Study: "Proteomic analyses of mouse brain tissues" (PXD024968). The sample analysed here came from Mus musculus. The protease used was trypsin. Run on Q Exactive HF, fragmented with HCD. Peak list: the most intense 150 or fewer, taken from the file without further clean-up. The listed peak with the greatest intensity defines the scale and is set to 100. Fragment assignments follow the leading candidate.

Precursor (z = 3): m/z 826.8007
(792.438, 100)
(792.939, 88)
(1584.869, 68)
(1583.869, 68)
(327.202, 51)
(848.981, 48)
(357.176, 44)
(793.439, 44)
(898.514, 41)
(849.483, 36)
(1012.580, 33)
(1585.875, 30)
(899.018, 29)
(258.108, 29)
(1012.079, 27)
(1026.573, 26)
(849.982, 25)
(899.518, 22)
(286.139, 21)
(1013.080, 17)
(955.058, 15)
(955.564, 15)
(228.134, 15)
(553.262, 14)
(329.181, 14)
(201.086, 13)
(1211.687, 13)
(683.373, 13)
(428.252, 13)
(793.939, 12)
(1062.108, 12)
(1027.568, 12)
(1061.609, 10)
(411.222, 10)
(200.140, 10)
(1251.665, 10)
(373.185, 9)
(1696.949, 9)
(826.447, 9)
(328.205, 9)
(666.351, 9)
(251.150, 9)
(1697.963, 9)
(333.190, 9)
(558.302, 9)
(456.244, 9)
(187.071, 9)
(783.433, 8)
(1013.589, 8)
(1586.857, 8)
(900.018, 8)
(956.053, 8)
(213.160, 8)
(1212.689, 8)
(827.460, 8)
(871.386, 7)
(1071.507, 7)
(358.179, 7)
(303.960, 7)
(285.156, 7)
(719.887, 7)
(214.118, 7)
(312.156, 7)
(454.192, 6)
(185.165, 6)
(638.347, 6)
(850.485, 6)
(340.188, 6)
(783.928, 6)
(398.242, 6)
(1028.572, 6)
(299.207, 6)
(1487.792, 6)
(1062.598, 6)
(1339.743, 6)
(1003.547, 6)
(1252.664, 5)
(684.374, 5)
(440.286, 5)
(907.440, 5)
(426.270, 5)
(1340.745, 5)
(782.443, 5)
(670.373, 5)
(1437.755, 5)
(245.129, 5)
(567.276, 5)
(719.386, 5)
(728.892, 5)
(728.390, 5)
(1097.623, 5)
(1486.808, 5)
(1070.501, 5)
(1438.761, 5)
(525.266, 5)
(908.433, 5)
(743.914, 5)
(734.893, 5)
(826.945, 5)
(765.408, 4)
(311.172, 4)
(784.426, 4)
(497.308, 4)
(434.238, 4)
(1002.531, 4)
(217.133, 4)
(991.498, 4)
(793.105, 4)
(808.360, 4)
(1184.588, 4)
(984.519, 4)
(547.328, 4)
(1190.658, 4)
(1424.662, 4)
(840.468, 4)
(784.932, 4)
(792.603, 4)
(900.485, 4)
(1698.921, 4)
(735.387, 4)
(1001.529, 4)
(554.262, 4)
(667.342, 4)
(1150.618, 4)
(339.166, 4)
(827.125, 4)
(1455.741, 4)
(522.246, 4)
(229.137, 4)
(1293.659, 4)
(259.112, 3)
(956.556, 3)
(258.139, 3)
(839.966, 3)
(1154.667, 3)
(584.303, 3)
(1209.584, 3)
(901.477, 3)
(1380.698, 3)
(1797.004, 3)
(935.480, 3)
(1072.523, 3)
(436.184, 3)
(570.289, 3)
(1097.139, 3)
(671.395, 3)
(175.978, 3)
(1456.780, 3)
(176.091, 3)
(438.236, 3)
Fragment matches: 185.165 internal LV-CO | 187.071 internal GE | 200.140 internal NL-CO | 201.086 internal EA | 213.160 internal LV | 214.118 internal VN | 217.133 internal PF-CO | 228.134 internal NL | 229.137 internal NL 13C | 245.129 internal PF | 258.108 internal GEA | 259.112 internal GEA 13C | 285.156 internal AVN | 286.139 b_3 | 327.202 internal VNL | 328.205 internal VNL 13C | 329.181 a_4 | 333.190 y_2 | 339.166 b_4-H2O | 340.188 internal PEL | 357.176 b_4 | 358.179 b_4 13C | 373.185 internal PFQ | 398.242 internal AVNL | 426.270 internal VNLV | 428.252 a_5 | 434.238 y_3 | 438.236 b_5-H2O | 440.286 internal NLVI | 456.244 b_5 | 547.328 y_4 | 553.262 b_6-NH3 | 554.262 b_6-NH3 13C | 558.302 internal PFQGK | 570.289 b_6 | 666.351 b_7-NH3 | 670.373 y_11^2 | 683.373 b_7 | 684.374 b_7 13C | 743.914 y_12^2 | 765.408 b_8-NH3 | 782.443 b_8 | 783.433 y_13-H2O^2 | 783.928 y_13-H2O^2 13C | 784.426 y_13-H2O^2 13C2 | 784.932 y_13-H2O^2 13C3 | 792.438 y_13^2 | 792.939 y_13^2 13C | 793.439 y_13^2 13C2 | 793.939 y_13^2 13C3 | 839.966 y_14-H2O^2 | 840.468 y_14-NH3^2 | 848.981 y_14^2 | 849.483 y_14^2 13C | 849.982 y_14^2 13C2 | 850.485 y_14^2 13C3 | 898.514 y_15^2 | 899.018 y_15^2 13C | 899.518 y_15^2 13C2 | 900.018 y_15^2 13C3 | 955.058 y_16^2 | 955.564 y_16^2 13C | 1012.079 y_17^2 | 1012.580 y_17^2 13C | 1013.080 y_17^2 13C2 | 1013.589 y_17^2 13C3 | 1026.573 y_8 | 1027.568 y_8 13C | 1028.572 y_8 13C2 | 1061.609 y_18^2 | 1062.108 y_18^2 13C | 1097.139 y_19^2 | 1154.667 y_9 | 1211.687 y_10 | 1212.689 y_10 13C | 1339.743 y_11 | 1340.745 y_11 13C | 1486.808 y_12 | 1583.869 y_13 | 1584.869 y_13 13C | 1585.875 y_13 13C2 | 1696.949 y_14 | 1697.963 y_14 13C
Rank 1: VGEAVNLVIPFQGKPRPELTWK 0.99
Molecular formula: C116H184N30O30 | Monoisotopic mass: 2477.3795 Da | Precursor error: +0.3 ppm | Matched intensity: 80% | Bonds covered: 15 of 21 | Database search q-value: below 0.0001 | Observed mass: 2477.380 Da